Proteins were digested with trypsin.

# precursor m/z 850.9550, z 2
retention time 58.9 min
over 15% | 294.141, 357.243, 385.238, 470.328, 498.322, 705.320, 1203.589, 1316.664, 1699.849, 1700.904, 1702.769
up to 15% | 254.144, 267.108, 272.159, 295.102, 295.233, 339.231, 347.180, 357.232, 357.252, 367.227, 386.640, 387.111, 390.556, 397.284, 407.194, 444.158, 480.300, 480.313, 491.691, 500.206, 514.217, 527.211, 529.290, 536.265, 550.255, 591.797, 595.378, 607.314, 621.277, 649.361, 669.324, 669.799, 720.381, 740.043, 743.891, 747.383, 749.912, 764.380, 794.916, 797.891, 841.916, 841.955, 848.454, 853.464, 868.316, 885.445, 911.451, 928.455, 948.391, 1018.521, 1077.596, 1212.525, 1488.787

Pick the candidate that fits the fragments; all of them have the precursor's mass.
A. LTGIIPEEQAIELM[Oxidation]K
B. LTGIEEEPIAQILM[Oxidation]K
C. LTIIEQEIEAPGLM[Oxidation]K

LTGIIPEEQAIELM[Oxidation]K, candidate A. Per candidate, the matched b and y ions number 11 for A, 4 for B and 1 for C.

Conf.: high, 99%
Peak identities:
mz,ion
385.24,b4
1203.59,y10
1700.90,precursor
498.32,b5
1316.66,y11
470.33,a5
254.14,b3-H2O
272.16,b3
595.38,b6
743.89,y13 2+
480.31,b5-H2O
848.45,y7
649.36,y5
367.23,b4-H2O
841.96,precursor-H2O 2+
536.27,y4
853.46,b8
720.38,y6